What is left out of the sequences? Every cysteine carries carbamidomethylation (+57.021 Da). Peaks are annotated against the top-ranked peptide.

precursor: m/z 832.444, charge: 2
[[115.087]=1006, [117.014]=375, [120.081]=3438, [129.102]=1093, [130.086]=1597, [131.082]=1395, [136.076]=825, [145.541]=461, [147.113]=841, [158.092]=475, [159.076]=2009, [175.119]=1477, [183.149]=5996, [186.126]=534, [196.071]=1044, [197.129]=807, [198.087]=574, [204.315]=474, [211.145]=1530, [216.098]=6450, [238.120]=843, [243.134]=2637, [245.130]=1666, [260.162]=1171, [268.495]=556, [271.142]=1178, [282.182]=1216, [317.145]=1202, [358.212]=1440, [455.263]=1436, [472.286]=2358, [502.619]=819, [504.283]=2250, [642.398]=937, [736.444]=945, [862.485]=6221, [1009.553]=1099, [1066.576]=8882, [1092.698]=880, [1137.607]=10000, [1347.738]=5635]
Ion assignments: 175.119 -> y1 +R | 472.286 -> y4 +PIS | 642.398 -> y6 +GL | 862.485 -> y8 +GY | 1009.553 -> y9 +F | 1066.576 -> y10 +G | 1137.607 -> y11 +A | 1347.738 -> y13 +PL | 159.076 -> b2 +TG | 216.098 -> b3 +G | 317.145 -> b4 +T | 158.092 -> y1-NH3 | 358.212 -> y3-NH3 | 455.263 -> y4-NH3 | 198.087 -> b3-H2O | 131.082 -> a2 | 183.149 -> int PL-CO | 211.145 -> int PL | 282.182 -> int PLA | 120.081 -> Imm-F | 136.076 -> Imm-Y
Proposed sequence: TGGTPLAGFGYGLPISR (0.99)
Calculated monoisotopic mass: 1662.8730 Da
Share of listed intensity explained: 75%
Bonds covered: 10 of 16
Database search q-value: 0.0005
Protein: [Pyruvate dehydrogenase (acetyl-transferring)] kinase isozyme 2, mitochondrial (Pdk2, Q9JK42)
Organism: Mus musculus
Measured neutral mass: 1662.873 Da
Termini: one end was not made by the enzyme
Residues the ladder does not order: T1-G2, P5-L6, G10-Y11, G12-L13, P14-S16

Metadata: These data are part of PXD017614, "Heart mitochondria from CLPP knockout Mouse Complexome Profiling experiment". Sample from Mus musculus. The proteins had been digested by trypsin. The experiment used Q Exactive as its mass spectrometer. Where isotope peaks gave a fragment's charge, it was converted to its singly charged m/z.